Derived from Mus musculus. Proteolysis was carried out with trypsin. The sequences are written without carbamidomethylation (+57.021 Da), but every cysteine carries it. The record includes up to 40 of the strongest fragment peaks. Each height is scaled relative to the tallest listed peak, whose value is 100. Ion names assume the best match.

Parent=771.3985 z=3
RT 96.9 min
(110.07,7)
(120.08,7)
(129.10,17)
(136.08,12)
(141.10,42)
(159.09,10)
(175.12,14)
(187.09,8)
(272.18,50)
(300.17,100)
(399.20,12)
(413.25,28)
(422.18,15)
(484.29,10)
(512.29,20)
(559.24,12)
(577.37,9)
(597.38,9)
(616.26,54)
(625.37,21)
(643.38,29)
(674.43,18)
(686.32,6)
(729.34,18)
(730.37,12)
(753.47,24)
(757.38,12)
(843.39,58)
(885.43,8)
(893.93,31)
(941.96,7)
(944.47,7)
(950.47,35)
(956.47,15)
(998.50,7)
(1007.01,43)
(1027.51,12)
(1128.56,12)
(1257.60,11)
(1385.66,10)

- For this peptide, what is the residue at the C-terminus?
  R, that is, arginine.

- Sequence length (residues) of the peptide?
  Residues: 20.

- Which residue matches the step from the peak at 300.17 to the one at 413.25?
  Taking the difference yields 113.08, in agreement with leucine or isoleucine (L/I), residue mass 113.08.

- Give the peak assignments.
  [(110.07, "immonium H"), (159.09, "immonium W"), (175.12, "y1"), (272.18, "a2"), (300.17, "b2"), (413.25, "b3"), (422.18, "y3"), (559.24, "y4"), (616.26, "y5"), (729.34, "y6"), (757.38, "y13 2+"), (843.39, "y7"), (893.93, "y16 2+"), (941.96, "y17-NH3 2+"), (950.47, "y17 2+"), (956.47, "y8"), (998.50, "y18-NH3 2+"), (1007.01, "y18 2+"), (1027.51, "y9"), (1128.56, "y10"), (1257.60, "y11"), (1385.66, "y12")]

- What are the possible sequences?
  IWILTGDKQETAINIGHSCR 99%

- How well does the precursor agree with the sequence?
  The m/z calculates to 771.3987, so the error is -0.3 ppm.

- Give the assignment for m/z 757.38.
  m/z 757.38 is identified as y13 2+, representing the last 13 residues (KQETAINIGHSCR), charge 2+.

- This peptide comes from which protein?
  Phospholipid-transporting ATPase IA (Atp8a1, P70704), residues 681 to 700.